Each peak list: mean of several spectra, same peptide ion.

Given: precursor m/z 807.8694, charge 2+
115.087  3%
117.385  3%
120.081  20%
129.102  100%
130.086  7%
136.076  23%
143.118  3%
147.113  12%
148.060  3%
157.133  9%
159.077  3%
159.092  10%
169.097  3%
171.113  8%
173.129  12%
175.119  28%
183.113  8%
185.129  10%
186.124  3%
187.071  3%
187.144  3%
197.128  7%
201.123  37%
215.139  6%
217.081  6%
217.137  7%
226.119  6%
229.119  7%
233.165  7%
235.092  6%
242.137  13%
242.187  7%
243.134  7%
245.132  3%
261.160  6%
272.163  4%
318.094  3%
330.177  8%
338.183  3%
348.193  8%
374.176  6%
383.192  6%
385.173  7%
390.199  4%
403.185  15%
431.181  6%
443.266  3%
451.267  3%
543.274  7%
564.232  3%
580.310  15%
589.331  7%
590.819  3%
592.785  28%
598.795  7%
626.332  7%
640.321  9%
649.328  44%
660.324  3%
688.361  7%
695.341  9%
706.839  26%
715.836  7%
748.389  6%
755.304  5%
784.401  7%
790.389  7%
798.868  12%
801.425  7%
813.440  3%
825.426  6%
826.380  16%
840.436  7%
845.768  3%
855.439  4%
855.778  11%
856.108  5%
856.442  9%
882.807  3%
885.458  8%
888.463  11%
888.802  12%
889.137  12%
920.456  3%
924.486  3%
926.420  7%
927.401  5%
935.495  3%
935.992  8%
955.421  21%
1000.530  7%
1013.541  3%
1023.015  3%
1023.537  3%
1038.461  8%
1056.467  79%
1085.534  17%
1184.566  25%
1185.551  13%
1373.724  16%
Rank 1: SDN[Deamidated]LKTEMDEYIR (confident, 99%)
Mods: deamidation on N3 | Calculated monoisotopic mass: 1613.7243 Da | Explained intensity: 37% | Bonds covered: 10 of 12 | Protein match: PTS system glucose-specific EIICB component (ptsG, P69786) | Location: 463-475
Ions assigned: y8+ = 1056.47, y10++ = 649.33, y9++ = 592.79, y1+ = 175.12, y11++ = 706.84, y9+ = 1184.57, immonium Y = 136.08, y7+ = 955.42, y6+ = 826.38, a4+ = 403.19, y4+ = 580.31, y9+ isotope = 1185.55, precursor-H2O++ = 798.87, y10-H2O++ = 640.32, y5+ = 695.34, y8-H2O+ = 1038.46, b4+ = 431.18, y3+ = 451.27, b3+ = 318.09, b6+ = 660.32

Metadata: Sample origin: Escherichia coli. Fragmentation was done with HCD.